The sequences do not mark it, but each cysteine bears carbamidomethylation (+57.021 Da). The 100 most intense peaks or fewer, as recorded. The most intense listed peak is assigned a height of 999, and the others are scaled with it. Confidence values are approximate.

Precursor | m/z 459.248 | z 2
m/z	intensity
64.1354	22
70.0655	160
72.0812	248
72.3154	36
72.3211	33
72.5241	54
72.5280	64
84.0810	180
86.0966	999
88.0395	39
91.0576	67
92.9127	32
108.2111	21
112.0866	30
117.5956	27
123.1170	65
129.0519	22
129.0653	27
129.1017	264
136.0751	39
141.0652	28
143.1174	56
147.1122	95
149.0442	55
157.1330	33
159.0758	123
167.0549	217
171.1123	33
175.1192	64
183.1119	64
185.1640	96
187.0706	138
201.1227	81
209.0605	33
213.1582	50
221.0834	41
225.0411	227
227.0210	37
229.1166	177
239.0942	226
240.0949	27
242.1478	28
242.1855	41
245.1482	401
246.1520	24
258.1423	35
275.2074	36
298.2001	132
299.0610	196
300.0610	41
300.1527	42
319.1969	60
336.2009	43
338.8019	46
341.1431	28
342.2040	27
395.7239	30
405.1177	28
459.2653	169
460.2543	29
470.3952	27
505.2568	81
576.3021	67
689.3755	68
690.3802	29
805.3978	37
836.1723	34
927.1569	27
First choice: IDALGETAK - very high, 98%
Mods: none | Chemical formula: C39H68N10O15 | Explained intensity: 35% | Cleavages seen: 5 of 8 | Species: Nitrospira moscoviensis | Residues the ladder does not order: I1-D2, G5-E6, T7-A8
Fragment ions:
ion	m/z
y1	147.1122
y3	319.1969
y5	505.2568
y7	689.3755
b2	229.1166
b3	300.1527
y1-H2O	129.1017
a2	201.1227
int ALG	242.1478
K-NH3 immonium	84.0810
L/I immonium	86.0966
D immonium	88.0395
y7 13C	690.3802

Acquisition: Sample: Nitrospira moscoviensis. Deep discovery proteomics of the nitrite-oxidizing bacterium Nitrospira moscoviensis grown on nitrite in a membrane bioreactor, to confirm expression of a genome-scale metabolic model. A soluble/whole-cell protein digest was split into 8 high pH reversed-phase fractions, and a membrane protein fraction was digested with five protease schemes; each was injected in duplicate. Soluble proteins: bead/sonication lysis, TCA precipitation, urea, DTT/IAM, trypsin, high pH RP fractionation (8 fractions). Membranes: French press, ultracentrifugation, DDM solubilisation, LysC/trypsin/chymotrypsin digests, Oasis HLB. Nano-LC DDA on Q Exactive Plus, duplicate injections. Experimental condition: run type: fraction series; strain: M-1; genome: NZ_CP011801.1; material: cells; medium: NOB mineral salts medium with nitrite; setting: membrane bioreactor, steady state; extract: soluble protein fraction, high pH reversed-phase fractionated; fraction: high pH fraction 8. Protease used: trypsin.